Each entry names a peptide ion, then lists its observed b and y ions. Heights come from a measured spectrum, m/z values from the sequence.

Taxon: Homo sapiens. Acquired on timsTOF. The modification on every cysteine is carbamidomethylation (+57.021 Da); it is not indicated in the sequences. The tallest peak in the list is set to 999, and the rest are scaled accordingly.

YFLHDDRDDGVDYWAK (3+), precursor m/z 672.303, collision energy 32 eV
284.150	559	y4 2+
311.139	692	b2
404.229	211	y3
561.282	554	b4
567.293	523	y4
612.786	397	y10 2+
670.299	999	y11 2+
676.309	451	b5
682.320	337	y5
724.807	722	b12 2+
727.813	409	y12 2+
791.336	132	b6
796.342	945	y13 2+
806.339	337	b13 2+
838.409	421	y7
852.884	909	y14 2+
899.379	530	b14 2+
926.418	325	y15 2+
934.897	409	b15 2+
1068.463	608	y9
1234.512	409	b10
1448.608	313	b12

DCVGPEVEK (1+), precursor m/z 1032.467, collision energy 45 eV
601.319	487	y5
658.250	999	b6
658.341	895	y6
757.319	539	b7
757.409	660	y7
917.440	625	y8

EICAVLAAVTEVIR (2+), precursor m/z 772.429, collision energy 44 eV
387.271	370	y3
403.165	652	b3
474.202	488	b4
516.314	311	y4
573.270	599	b5
617.362	270	y5
686.354	300	b6
716.430	776	y6
757.391	270	b7
787.467	999	y7
858.504	999	y8
971.588	135	y9
1070.657	382	y10
1141.694	247	y11
1301.725	165	y12

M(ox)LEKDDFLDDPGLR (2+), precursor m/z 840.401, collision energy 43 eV
390.169	256	b3
442.277	999	y4
672.331	464	y6
748.318	208	b6
895.387	494	b7
932.484	107	y8
1008.471	488	b8
1047.510	54	y9
1162.537	196	y10
1238.525	684	b10
1419.675	95	y12

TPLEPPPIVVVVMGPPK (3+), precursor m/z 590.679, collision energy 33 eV
312.192	759	b3
341.218	643	y3
398.240	157	y4
441.234	424	b4
529.280	404	y5
538.287	999	b5
628.349	404	y6
635.340	561	b6
727.417	650	y7
826.486	691	y8
845.477	657	b8
925.554	404	y9
944.545	356	b9
1043.614	226	b10

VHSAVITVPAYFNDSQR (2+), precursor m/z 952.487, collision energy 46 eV
324.167	999	b3
395.204	819	b4
494.272	427	b5
607.356	539	b6
708.404	494	b7
807.472	707	b8
975.562	258	b10
1000.448	438	y8
1097.501	438	y9
1196.569	741	y10
1410.701	539	y12